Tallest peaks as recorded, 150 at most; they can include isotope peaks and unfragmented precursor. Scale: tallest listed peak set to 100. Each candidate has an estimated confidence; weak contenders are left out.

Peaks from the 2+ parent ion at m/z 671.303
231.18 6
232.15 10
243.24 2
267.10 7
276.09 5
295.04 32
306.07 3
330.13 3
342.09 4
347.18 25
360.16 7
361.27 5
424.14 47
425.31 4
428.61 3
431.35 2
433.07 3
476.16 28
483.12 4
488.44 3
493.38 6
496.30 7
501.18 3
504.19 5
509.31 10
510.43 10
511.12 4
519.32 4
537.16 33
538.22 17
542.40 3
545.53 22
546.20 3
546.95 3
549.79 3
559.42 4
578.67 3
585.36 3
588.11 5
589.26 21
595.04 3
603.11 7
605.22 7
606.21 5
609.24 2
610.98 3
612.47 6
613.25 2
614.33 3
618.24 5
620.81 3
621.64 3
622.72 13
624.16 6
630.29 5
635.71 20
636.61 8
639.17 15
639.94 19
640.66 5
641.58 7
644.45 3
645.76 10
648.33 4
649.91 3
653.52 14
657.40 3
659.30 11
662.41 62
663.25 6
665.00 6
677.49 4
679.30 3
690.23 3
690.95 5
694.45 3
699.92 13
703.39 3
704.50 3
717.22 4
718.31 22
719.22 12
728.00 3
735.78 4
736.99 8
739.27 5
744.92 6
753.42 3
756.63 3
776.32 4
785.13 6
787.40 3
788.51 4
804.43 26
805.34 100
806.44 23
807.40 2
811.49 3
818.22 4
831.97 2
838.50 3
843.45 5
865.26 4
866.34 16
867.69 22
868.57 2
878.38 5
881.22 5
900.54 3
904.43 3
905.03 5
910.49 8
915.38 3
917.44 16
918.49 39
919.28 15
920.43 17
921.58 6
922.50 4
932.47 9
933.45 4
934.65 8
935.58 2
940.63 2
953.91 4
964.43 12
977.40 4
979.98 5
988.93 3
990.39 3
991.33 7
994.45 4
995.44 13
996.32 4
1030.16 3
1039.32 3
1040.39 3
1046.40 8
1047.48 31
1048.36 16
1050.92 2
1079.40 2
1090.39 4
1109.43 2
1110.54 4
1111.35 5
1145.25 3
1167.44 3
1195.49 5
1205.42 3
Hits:
- M(ox)FEISELEN(deam)GR (0.99)
Formula: C56H88N14O22S; Theoretical neutral mass: 1340.5918 Da; Intensity explained: 44%; Observed mass: 1340.591 Da
Ion assignments: y2 (232.15); a2 (267.10); b2 (295.04); y3-NH3 (330.13); y3 (347.18); b3 (424.14); b3 M+1 (425.31); y4 (476.16); a4 (509.31); b4 (537.16); y5 (589.26); b5 (624.16); precursor-H2O++ (662.41); y6 (718.31); y6 M+1 (719.22); y7 (805.34); y7 M+1 (806.44); b7 (866.34); y8 (918.49); b8-H2O (977.40); b8 (995.44); b8 M+1 (996.32); y9 (1047.48); y9 M+1 (1048.36); b10 (1167.44)

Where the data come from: Species: Eubacterium limosum. Sample conditions: strain: ATCC 8486; genome: CP019962.1; material: cells; treatment: gamma-butyrobetaine as growth substrate; dose: 50 mM; medium: defined anaerobic low salt medium. The proteins were cleaved with trypsin. Data acquired on Orbitrap Fusion. Fragments were measured at unit resolution, so match them within 0.5 m/z.